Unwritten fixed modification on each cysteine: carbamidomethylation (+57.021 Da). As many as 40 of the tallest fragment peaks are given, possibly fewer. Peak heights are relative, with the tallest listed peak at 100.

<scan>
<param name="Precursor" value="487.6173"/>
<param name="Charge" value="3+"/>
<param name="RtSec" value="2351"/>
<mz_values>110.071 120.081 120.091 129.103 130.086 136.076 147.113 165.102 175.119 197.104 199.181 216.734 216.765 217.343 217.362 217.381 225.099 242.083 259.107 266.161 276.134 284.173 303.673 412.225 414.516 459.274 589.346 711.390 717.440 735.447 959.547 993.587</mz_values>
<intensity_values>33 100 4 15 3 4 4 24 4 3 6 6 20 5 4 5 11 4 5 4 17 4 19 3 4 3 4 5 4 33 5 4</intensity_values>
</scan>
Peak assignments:
  147.113 y1 +K
  284.173 y2 +H
  412.225 y3 +Q
  735.447 y6 +PLI
  959.547 y8 +SH
  276.134 b2 +FQ
  589.346 b10++
  129.103 y1-H2O
  130.086 y1-NH3
  266.161 y2-H2O
  259.107 b2-NH3
  197.104 int(SH-CO)
  225.099 int(SH)
  110.071 imm H
  120.081 imm F
Candidate sequences:
#1 FQIISHPLIQHK (confidence 99%)
Modifications: none | Matched intensity: 67% | Backbone bonds with an ion: 6 of 11 | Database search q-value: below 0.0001

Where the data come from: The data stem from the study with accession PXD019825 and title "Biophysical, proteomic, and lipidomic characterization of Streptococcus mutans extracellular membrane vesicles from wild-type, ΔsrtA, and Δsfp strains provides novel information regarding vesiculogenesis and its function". Species of origin: Streptococcus mutans serotype C. Enzyme used for proteolysis: trypsin. Which instrument? Q Exactive HF.